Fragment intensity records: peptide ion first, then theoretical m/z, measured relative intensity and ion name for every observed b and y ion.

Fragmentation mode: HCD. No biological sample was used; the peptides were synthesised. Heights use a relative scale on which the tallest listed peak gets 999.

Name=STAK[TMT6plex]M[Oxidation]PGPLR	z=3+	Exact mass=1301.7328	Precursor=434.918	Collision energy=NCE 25
175.119[90] "y1",189.087[90] "b2",260.124[20] "b3",270.169[150] "y5++",309.195[240] "b4++",343.686[40] "y6++",382.712[130] "b5++",385.256[80] "y3",431.239[20] "b6++",442.277[80] "y4",
522.315[180] "y7++",539.330[999] "y5",557.834[210] "y8++",617.382[80] "b4",686.365[120] "y6",764.417[40] "b5"

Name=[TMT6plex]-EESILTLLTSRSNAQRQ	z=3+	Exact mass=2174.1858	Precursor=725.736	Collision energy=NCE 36
147.076[214] "y1",303.178[71] "y2",359.213[285] "b1",431.236[71] "y3",488.255[214] "b2",502.273[71] "y4",575.287[428] "b3",616.316[143] "y5",688.371[999] "b4",703.348[357] "y6",
736.930[214] "b11++",744.418[143] "y13++",780.446[71] "b12++",800.960[143] "y14++",801.456[571] "b5",837.467[143] "b13++",844.476[285] "y15++",872.986[143] "b14++",902.503[571] "b6",908.997[285] "y16++",
937.015[357] "b15++",1015.587[214] "b7",1128.671[71] "b8"

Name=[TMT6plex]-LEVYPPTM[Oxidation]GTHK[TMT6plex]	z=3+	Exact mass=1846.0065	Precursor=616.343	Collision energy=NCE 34
257.171[190] "y2++",307.695[50] "y3++",336.206[110] "y4++",343.254[50] "b1",376.276[320] "y1",409.723[70] "y5++",460.247[10] "y6++",472.297[110] "b2",508.773[30] "y7++",513.335[250] "y2",
557.300[420] "y8++",571.365[440] "b3",614.382[70] "y3",638.831[20] "y9++",671.404[200] "y4",734.429[999] "b4",818.439[60] "y5",831.481[20] "b5",919.487[40] "y6",1016.540[70] "y7",
1029.582[40] "b7",1113.592[20] "y8"

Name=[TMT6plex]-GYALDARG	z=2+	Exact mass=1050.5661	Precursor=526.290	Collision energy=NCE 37
232.140[20] "y2",287.192[50] "b1",303.178[999] "y3",418.204[10] "y4",450.255[90] "b2",488.774[40] "b7++",521.292[240] "b3",531.289[10] "y5",602.326[30] "y6",634.376[140] "b4",
749.403[949] "b5",765.389[30] "y7",820.440[60] "b6"

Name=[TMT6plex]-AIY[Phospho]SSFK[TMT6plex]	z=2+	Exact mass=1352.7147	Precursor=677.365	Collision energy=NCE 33
301.207[999] "b1",376.276[559] "y1",414.291[470] "b2",523.344[240] "y2",527.265[80] "y6++",610.376[220] "y3",657.321[200] "b3",697.408[340] "y4",744.353[160] "b4",831.385[130] "b5",
940.438[370] "y5",978.453[150] "b6",1053.522[500] "y6"

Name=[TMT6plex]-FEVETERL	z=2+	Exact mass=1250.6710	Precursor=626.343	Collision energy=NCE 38
132.102[130] "y1",288.203[559] "y2",377.239[320] "b1",417.246[70] "y3",506.281[849] "b2",518.293[430] "y4",560.795[470] "b7++",605.350[579] "b3",647.336[130] "y5",734.392[999] "b4",
746.404[330] "y6",835.440[450] "b5",875.447[290] "y7",964.482[400] "b6"

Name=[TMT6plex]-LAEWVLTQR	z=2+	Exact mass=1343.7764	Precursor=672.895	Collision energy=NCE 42
175.119[689] "y1",303.178[130] "y2",343.254[440] "b1",404.225[130] "y3",414.291[300] "b2",517.309[130] "y4",543.334[999] "b3",616.378[110] "y5",729.413[939] "b4",802.457[310] "y6",
828.482[579] "b5",931.500[120] "y7",941.566[140] "b6",1002.537[310] "y8",1042.613[20] "b7"

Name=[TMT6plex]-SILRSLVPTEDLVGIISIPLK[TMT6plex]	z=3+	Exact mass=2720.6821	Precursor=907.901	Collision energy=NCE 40
293.710[40] "y3++",317.202[20] "b1",376.276[280] "y1",393.755[10] "b5++",430.286[20] "b2",450.297[20] "b6++",489.360[80] "y2",499.832[60] "b7++",543.370[10] "b3",548.358[20] "b8++",
584.897[10] "y9++",586.413[839] "y3",598.882[20] "b9++",663.403[60] "b10++",699.497[80] "y4",720.917[999] "b11++",763.474[50] "y12++",777.459[320] "b12++",786.529[120] "y5",826.993[140] "b13++",
855.504[380] "b14++",899.613[110] "y6",912.046[30] "b15++",998.656[120] "b7",1069.718[40] "y8",1168.787[10] "y9",1325.799[20] "b10",1440.826[130] "b11",1553.910[30] "b12",1710.000[30] "b14"

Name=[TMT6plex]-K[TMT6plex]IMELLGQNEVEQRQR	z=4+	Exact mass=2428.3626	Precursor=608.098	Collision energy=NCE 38
175.119[859] "y1",294.172[614] "y4++",294.218[456] "b1++",303.178[175] "y2",350.760[245] "b2++",358.694[53] "y5++",408.228[508] "y6++",416.280[193] "b3++",459.279[53] "y3",480.801[859] "b4++",
529.771[88] "y8++",537.343[999] "b5++",587.337[298] "y4",587.428[53] "b1",593.885[736] "b6++",622.396[386] "b7++",678.853[175] "y11++",686.425[368] "b8++",716.380[123] "y5",735.395[298] "y12++",
743.447[333] "b9++",752.424[193] "b15+++",799.916[210] "y13++",807.968[245] "b10++",857.502[70] "b11++",865.436[175] "y14++",921.978[158] "y15++"

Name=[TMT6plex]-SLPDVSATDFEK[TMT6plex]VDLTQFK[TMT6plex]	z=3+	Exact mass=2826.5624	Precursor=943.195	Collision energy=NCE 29
317.202[440] "b1",376.276[440] "y1",430.286[999] "b2",523.344[120] "y2",642.366[679] "b4",651.403[120] "y3",718.948[160] "y8++",752.450[160] "y4",828.466[80] "b6",857.003[519] "y10++",
865.534[400] "y5",874.977[160] "b12++",914.516[40] "y11++",924.511[160] "b13++",965.040[40] "y12++",980.561[200] "y6",982.025[360] "b14++",1000.551[80] "b8",1044.075[120] "y14++",1079.630[160] "y7",
1093.609[240] "y15++",1115.578[320] "b9",1153.120[80] "b17++",1199.649[480] "y17++",1256.191[80] "y18++",1391.689[80] "b11"

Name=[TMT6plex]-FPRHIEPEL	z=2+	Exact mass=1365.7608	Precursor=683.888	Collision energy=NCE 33
261.145[60] "y2",358.197[599] "y3",377.239[410] "b1",384.229[100] "b4++",440.771[120] "b5++",487.240[20] "y4",505.293[999] "b6++",553.819[130] "b7++",618.340[519] "b8++",630.393[70] "b3",
737.383[50] "y6",767.451[40] "b4",880.535[60] "b5",990.537[360] "y8",1009.578[310] "b6"

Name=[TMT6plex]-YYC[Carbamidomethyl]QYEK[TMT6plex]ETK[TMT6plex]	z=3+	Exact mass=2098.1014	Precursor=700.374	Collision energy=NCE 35
376.276[539] "y1",393.234[999] "b1",477.323[629] "y2",482.316[619] "y4++",546.837[240] "y5++",556.297[420] "b2",606.366[460] "y3",628.369[240] "y6++",692.398[220] "y7++",716.328[290] "b3",
747.379[160] "b7++",772.413[420] "y8++",811.900[280] "b8++",844.386[300] "b4",853.945[599] "y9++",862.424[70] "b9++",1007.449[140] "b5",1092.667[90] "y5",1136.492[180] "b6",1255.730[80] "y6"

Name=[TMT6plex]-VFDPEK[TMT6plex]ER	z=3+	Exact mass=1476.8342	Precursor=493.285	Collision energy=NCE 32
175.119[40] "y1",329.239[20] "b1",331.213[40] "y3++",444.261[999] "y5++",476.307[20] "b2",591.334[450] "b3",652.369[20] "b7++"

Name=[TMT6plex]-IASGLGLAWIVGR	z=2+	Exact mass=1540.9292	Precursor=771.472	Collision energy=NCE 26
175.119[220] "y1",232.140[150] "y2",331.209[150] "y3",343.254[999] "b1",414.291[490] "b2",444.293[100] "y4",501.323[250] "b3",558.345[130] "b4",630.372[130] "y5",671.429[280] "b5",
701.409[150] "y6",728.450[150] "b6",814.493[80] "y7",841.534[180] "b7",871.515[330] "y8",912.572[380] "b8",984.599[70] "y9",1041.620[230] "y10",1098.651[200] "b9",1128.652[370] "y11",
1199.690[899] "y12",1211.735[170] "b10",1310.803[90] "b11",1367.825[90] "b12"